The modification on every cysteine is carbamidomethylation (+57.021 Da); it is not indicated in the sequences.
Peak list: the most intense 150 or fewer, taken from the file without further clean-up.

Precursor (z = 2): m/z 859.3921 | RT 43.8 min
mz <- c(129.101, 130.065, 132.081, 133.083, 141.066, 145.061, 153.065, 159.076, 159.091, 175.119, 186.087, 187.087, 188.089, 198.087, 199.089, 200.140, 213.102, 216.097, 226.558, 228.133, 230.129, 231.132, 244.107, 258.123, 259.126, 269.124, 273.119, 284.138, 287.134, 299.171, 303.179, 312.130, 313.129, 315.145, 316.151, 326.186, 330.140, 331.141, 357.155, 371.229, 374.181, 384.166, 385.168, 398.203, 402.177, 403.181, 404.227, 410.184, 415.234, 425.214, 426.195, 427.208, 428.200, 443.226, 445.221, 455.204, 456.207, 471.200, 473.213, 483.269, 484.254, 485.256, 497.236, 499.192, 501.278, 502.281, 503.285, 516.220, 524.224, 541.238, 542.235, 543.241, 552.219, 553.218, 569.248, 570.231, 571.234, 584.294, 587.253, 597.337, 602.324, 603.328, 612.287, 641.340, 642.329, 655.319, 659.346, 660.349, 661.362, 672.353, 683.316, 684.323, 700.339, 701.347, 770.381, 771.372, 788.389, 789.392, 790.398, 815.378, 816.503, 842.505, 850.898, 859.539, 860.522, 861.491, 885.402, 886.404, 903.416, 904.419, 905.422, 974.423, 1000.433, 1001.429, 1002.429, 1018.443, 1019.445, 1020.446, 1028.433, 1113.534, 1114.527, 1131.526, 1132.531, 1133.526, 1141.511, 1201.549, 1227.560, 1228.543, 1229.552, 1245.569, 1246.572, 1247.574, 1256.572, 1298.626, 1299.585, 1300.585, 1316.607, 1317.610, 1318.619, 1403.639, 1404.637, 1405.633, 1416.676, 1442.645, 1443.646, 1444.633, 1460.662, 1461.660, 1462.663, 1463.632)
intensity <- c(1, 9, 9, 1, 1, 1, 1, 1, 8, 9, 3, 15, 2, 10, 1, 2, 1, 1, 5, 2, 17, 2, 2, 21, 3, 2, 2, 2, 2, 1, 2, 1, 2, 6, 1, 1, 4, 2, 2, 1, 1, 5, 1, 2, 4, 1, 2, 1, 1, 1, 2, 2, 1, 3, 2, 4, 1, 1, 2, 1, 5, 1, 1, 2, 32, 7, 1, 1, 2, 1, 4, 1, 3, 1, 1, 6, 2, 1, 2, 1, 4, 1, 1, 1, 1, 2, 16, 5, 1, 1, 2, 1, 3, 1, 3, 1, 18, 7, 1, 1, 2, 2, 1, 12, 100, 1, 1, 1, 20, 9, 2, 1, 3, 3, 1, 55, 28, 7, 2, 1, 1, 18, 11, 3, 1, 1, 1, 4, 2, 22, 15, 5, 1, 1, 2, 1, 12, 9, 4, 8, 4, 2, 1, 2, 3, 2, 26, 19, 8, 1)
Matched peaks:
141.066: internal-SA-H2O
145.061: internal-GS
159.076: internal-SA
159.091: immonium W
175.119: y1
186.087: internal-AN
198.087: internal-GSA-H2O
199.089: internal-GSA-H2O isotope
200.140: internal-NI-CO
216.097: internal-GSA
228.133: internal-NI
230.129: a2
231.132: a2 isotope
244.107: internal-WG
258.123: b2
259.126: b2 isotope
273.119: internal-SAN
299.171: internal-ANI
303.179: y2
313.129: internal-WGS-H2O
315.145: b3
316.151: b3 isotope
330.140: internal-GSAN
331.141: internal-WGS
374.181: a4
384.166: b4-H2O
385.168: b4-H2O isotope
402.177: b4
403.181: b4 isotope
404.227: y3
445.221: a5
455.204: b5-H2O
456.207: b5-H2O isotope
473.213: b5
483.269: y4-H2O
484.254: y4-NH3
485.256: y4-NH3 isotope
501.278: y4
502.281: y4 isotope
503.285: y4 2nd isotope
569.248: b6-H2O
570.231: b6-NH3
571.234: b6-NH3 isotope
587.253: b6
602.324: y5
603.328: y5 isotope
641.340: y6-H2O
659.346: y6
660.349: y6 isotope
683.316: b7-NH3
684.323: b7-NH3 isotope
700.339: b7
701.347: b7 isotope
770.381: y7-H2O
788.389: y7
789.392: y7 isotope
790.398: y7 2nd isotope
885.402: y8-H2O
886.404: y8-H2O isotope
903.416: y8
904.419: y8 isotope
905.422: y8 2nd isotope
1000.433: y9-H2O
1001.429: y9-H2O isotope
1002.429: y9-H2O 2nd isotope
1018.443: y9
1019.445: y9 isotope
1020.446: y9 2nd isotope
1131.526: y10
1132.531: y10 isotope
1133.526: y10 2nd isotope
1227.560: y11-H2O
1228.543: y11-NH3
1229.552: y11-NH3 isotope
1245.569: y11
1246.572: y11 isotope
1247.574: y11 2nd isotope
1299.585: y12-NH3
1300.585: y12-NH3 isotope
1316.607: y12
1317.610: y12 isotope
1318.619: y12 2nd isotope
1403.639: y13
1404.637: y13 isotope
1405.633: y13 2nd isotope
1442.645: y14-H2O
1443.646: y14-NH3
1460.662: y14
1461.660: y14 isotope
1462.663: y14 2nd isotope
Peptide call: AWGSANIDDEGTPTQR [0.99]
Molecular formula: C71H108N22O28
Precursor error: -0.4 ppm
Intensity explained: 71%
Bonds covered: 14 of 15
Precursor neutral mass: 1716.770 Da
Stretches of unproven order: A1-W2

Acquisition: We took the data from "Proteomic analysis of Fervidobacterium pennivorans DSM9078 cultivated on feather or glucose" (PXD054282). The sample was obtained from Fervidobacterium pennivorans DSM 9078. Sample conditions: strain: DSM 9078; genome: CP003260. Cleaved with trypsin. Tandem mass spectra were obtained on Orbitrap Exploris 480.